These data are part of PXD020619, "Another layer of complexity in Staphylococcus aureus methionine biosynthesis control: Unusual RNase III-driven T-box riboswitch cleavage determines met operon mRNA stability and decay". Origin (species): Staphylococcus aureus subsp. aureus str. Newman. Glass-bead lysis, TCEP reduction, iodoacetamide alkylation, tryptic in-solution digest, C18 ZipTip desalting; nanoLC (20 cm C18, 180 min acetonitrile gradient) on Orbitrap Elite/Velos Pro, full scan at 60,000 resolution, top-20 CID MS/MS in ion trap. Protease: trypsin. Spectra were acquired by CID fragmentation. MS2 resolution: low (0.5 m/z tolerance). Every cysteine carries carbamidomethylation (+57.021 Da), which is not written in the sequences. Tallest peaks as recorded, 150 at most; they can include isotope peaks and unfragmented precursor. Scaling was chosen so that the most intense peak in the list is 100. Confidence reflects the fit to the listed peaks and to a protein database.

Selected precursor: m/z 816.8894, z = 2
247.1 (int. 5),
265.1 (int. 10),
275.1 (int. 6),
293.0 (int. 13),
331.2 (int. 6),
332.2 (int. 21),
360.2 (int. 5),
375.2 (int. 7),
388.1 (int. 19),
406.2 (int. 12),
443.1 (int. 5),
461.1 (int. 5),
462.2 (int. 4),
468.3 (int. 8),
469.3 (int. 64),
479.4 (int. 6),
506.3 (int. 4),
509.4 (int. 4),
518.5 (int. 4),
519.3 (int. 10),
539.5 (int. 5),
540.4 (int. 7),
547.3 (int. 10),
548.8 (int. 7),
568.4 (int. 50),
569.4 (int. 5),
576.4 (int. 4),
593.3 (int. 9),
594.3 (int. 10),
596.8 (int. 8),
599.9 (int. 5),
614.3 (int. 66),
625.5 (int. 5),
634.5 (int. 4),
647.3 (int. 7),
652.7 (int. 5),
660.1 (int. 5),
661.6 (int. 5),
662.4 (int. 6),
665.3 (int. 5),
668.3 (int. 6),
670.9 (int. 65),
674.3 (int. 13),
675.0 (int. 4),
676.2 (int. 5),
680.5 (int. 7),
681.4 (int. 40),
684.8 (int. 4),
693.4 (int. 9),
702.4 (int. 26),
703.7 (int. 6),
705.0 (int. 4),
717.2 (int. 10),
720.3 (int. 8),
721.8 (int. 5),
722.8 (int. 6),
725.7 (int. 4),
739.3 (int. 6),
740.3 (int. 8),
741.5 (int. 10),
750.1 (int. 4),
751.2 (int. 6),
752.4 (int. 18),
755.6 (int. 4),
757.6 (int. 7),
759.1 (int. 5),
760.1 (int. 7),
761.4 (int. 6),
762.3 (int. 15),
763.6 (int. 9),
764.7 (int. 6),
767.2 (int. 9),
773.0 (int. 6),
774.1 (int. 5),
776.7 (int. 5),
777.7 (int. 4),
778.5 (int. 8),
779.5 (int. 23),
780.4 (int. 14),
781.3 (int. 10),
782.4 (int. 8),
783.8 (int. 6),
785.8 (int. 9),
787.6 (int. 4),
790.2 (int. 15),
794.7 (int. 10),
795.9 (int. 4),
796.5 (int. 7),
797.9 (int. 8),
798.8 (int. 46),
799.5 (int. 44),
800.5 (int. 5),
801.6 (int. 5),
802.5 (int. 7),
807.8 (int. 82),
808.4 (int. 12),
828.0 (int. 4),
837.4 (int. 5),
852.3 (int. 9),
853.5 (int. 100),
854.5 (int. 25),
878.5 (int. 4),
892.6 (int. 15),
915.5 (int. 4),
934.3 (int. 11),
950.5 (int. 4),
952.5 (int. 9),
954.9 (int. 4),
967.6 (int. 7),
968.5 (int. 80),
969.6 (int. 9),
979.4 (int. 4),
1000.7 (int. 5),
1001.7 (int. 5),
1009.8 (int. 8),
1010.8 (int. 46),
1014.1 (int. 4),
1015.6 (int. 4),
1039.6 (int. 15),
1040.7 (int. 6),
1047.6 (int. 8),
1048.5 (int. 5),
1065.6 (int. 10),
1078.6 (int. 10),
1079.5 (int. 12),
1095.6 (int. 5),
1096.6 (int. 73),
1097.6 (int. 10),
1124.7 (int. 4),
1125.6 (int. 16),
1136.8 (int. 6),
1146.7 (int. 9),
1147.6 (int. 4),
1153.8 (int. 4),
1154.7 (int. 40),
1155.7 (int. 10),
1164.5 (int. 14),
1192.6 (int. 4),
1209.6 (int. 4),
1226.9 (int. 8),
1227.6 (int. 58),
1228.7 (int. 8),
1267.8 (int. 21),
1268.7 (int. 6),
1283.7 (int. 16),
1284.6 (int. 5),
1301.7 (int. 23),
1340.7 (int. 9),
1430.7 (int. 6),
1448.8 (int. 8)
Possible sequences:
1. EYIMQDGDIVHFR(+10) | 0.99
Elemental formula: C66[13C]6H107N15[15N]4O22S
Calculated monoisotopic mass: 1631.7641 Da
Precursor mass error: +0.1 ppm
Matched intensity: 53%
Source protein: Ribosome-binding ATPase YchF (ychF, A0A0H3K6X1)
Organism: Staphylococcus aureus
Residues whose order the peaks leave open: E1-Y2
Assigned peaks:
853.5	y7
807.8	precursor-H2O(2+)
968.5	y8
1096.6	y9
614.3	y10(2+)
670.9	y11(2+)
469.3	y3
1227.6	y10
568.4	y4
681.4	y5
854.5	y7 M+1
779.5	y6-NH3
1301.7	b11
332.2	y2
752.4	y12(2+) or a6
1283.7	b11-H2O
762.3	b6-H2O
1164.5	b10
293.0	b2
406.2	b3
1079.5	y9-NH3
934.3	b8-H2O
1097.6	y9 M+1
519.3	b4-H2O
1078.6	y9-H2O
952.5	b8
1340.7	y11
969.6	y8 M+1
1047.6	b9-H2O
1448.8	b12
1228.7	y10 M+1
778.5	y6-H2O
647.3	b5-H2O
796.5	y6
275.1	b2-H2O
1430.7	b12-H2O
837.4	b7
569.4	y4 M+1
665.3	b5
950.5	y8-H2O
1209.6	y10-H2O
509.4	a4